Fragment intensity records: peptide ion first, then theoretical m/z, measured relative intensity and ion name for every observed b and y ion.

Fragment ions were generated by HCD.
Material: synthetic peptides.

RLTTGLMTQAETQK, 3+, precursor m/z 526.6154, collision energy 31
147.113 7 y1
270.192 1 b2
275.171 4 y2
288.653 1 y5++
321.700 2 b6++
352.682 1 y6++
371.240 1 b3
376.219 13 y3
387.221 1 b7++
403.206 6 y7++
437.744 8 b8++
468.726 2 y8++
472.288 2 b4
501.774 1 b9++
505.262 13 y4
529.309 41 b5
537.292 2 b10++
576.299 43 y5
642.393 100 b6
704.357 23 y6
773.434 40 b7
805.405 36 y7
874.482 6 b8
936.445 8 y8
1002.540 2 b9
1073.577 1 b10

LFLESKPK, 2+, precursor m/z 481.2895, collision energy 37
147.113 55 y1
244.166 100 y2
261.160 66 b2
372.261 11 y3
459.293 38 y4
588.335 49 y5
701.419 92 y6
848.488 21 y7

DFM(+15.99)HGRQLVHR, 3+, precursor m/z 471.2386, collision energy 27
175.119 31 y1
206.127 2 y3++
263.103 14 b2
312.178 7 y2
380.663 8 b6++
404.749 6 y6++
410.138 8 b3
411.246 15 y3
433.259 54 y7++
444.693 9 b7++
501.235 11 b8++
501.789 100 y8++
524.330 5 y4
547.197 3 b4
550.769 7 b9++
575.307 76 y9++
619.298 7 b10++
648.841 2 y10++
652.389 6 y5
1100.531 2 b9

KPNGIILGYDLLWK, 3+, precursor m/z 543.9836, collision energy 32
147.113 10 y1
226.155 4 b2
333.192 31 y2
397.219 4 b4
419.229 2 y6++
446.276 12 y3
510.303 59 b5
536.295 3 b10++
559.360 13 y4
623.388 100 b6
674.387 26 y5
736.472 8 b7
793.493 10 b8
837.451 15 y6
894.472 57 y7
1007.556 12 y8
1071.583 3 b10

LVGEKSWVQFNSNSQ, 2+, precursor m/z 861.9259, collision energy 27
147.076 58 y1
213.160 42 b2
234.108 100 y2
270.181 11 b3
348.151 27 y3
399.224 24 b4
435.183 28 y4
514.282 4 b9++
527.319 18 b5
549.226 35 y5
587.816 5 b10++
614.351 26 b6
644.838 5 b11++
688.354 17 b12++
696.295 42 y6
727.339 1 y12++
745.375 3 b13++
755.850 7 y13++
788.891 22 b14++
800.430 38 b7
805.384 2 y14++
824.353 41 y7
899.499 100 b8
923.422 8 y8
1027.557 58 b9
1109.501 3 y9
1174.625 39 b10
1196.533 2 y10
1288.668 30 b11
1324.628 8 y11
1375.700 15 b12
1453.671 2 y12
1489.743 19 b13
1510.692 20 y13
1576.775 6 b14

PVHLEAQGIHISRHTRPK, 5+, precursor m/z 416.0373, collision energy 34
147.113 6 y1
167.597 12 b3++
197.128 3 b2
224.139 2 b4++
244.166 11 y2
288.661 18 b5++
319.690 5 y5++
324.179 9 b6++
332.202 1 y8+++
334.187 83 b3
361.530 2 b10+++
377.888 49 y9+++
388.208 8 b7++
397.741 3 y6++
400.267 3 y3
415.583 2 y10+++
416.719 10 b8++
428.235 1 b12+++
434.590 8 y11+++
441.257 36 y7++
447.271 10 b4
473.261 1 b9++
477.276 2 y12+++
497.799 89 y8++
500.955 13 y13+++
543.969 4 y14+++
566.328 100 y9++
576.314 13 b5
581.664 3 y15+++
622.870 11 y10++
627.350 3 y16+++
638.373 15 y5
647.351 10 b6
651.381 79 y11++
715.410 23 y12++
750.929 19 y13++
775.410 1 b7
815.450 9 y14++
832.431 11 b8
871.992 1 y15++

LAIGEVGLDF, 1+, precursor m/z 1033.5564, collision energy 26
166.086 1 y1
185.128 6 b2
281.113 11 y2
298.213 9 b3
355.234 13 b4
394.197 5 y3
451.219 10 y4
484.277 55 b5
550.287 61 y5
583.345 89 b6
640.366 100 b7
679.330 9 y6
736.351 28 y7
753.451 62 b8
849.435 44 y8
868.477 64 b9
920.472 3 y9

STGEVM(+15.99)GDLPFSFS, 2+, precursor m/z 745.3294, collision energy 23
106.050 3 y1
189.087 4 b2
253.118 61 y2
340.150 17 y3
375.151 12 b4
474.219 11 b5
487.219 4 y4
584.271 100 y5
621.255 16 b6
697.356 17 y6
793.303 17 b8
869.404 7 y8
906.387 83 b9
1003.440 4 b10
1016.439 11 y9
1115.508 6 y10
1150.509 32 b11
1237.541 39 b12

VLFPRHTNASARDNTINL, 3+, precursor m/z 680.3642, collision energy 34
132.102 60 y1
213.160 68 b2
246.145 41 y2
483.269 9 b8++
613.382 8 b5
733.387 30 b13++
790.408 29 b14++
840.432 66 y15++
840.932 100 b15++
845.448 8 y7
897.474 27 b16++
913.966 64 y16++
954.495 38 b17++
970.508 26 y17++
1003.517 14 y9

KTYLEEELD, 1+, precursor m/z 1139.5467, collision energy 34
134.045 10 y1
230.150 38 b2
247.129 8 y2
393.213 40 b3
505.214 10 y4
506.297 75 b4
634.257 5 y5
635.340 82 b5
747.341 17 y6
764.383 76 b6
893.425 100 b7
910.404 5 y7
1006.509 54 b8

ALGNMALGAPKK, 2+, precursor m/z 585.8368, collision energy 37
147.113 11 y1
185.128 39 b2
242.150 12 b3
275.208 10 y2
307.205 1 y6++
356.193 8 b4
372.261 100 y3
408.244 1 y8++
443.298 13 y4
465.265 1 y9++
487.233 7 b5
493.776 3 y10++
500.319 41 y5
550.318 2 y11++
558.270 2 b6
613.403 35 y6
671.354 1 b7
684.440 41 y7
728.376 1 b8
799.413 1 b9
815.481 17 y8
929.524 6 y9
986.545 43 y10
1099.629 1 y11

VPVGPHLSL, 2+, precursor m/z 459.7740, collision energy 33
110.071 8 immonium H
132.102 13 y1
197.128 62 b2
219.134 44 y2
294.169 11 b6++
296.197 3 b3
332.218 5 y3
350.711 3 b7++
353.218 4 b4
361.713 2 y7++
394.227 2 b8++
410.240 100 y8++
450.271 2 b5
469.277 22 y4
566.330 22 y5
587.330 25 b6
623.351 86 y6
700.414 4 b7
722.420 62 y7
787.446 1 b8
819.472 43 y8

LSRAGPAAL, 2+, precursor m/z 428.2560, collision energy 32
132.102 71 y1
203.139 33 y2
291.672 4 b6++
327.190 11 b7++
357.224 8 b3
362.709 6 b8++
371.229 6 y4
485.283 20 b5
499.287 3 y6
582.336 6 b6
653.373 100 b7
655.389 4 y7
724.410 79 b8
742.421 21 y8

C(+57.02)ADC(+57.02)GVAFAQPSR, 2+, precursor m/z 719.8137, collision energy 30
175.119 10 y1
232.075 26 b2
347.102 28 b3
359.204 49 y3
487.262 16 y4
507.133 3 b4
558.299 30 y5
564.154 8 b5
663.223 10 b6
705.368 42 y6
734.260 4 b7
776.405 100 y7
875.473 20 y8
932.495 53 y9
1092.526 33 y10
1207.552 45 y11